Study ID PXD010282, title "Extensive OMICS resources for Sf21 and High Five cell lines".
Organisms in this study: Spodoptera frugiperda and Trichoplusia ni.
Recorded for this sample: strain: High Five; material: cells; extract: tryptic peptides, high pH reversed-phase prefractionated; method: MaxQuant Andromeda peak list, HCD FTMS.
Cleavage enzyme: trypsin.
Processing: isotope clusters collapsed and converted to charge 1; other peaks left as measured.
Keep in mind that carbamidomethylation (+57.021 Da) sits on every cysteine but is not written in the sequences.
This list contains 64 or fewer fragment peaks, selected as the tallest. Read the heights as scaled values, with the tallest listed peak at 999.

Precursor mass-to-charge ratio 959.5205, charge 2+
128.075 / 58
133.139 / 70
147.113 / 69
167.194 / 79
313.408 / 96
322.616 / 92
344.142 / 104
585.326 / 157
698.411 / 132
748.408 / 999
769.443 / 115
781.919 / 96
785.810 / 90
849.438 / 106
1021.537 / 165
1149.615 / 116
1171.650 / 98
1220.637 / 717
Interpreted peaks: y1 = 147.113 | y6 = 748.408 | y7 = 849.438 | y9 = 1021.537 | y10 = 1149.615 | y11 = 1220.637 | b5 = 585.326 | b6 = 698.411 | b7 = 769.443
Proposed peptides: {"LKDDLIAQTATPPMYLK": 0.90}
Modifications: none
Error: -0.9 ppm
Share of listed intensity explained: 77%
Order not shown by the fragments: L1-L5, T9-A10, P12-L16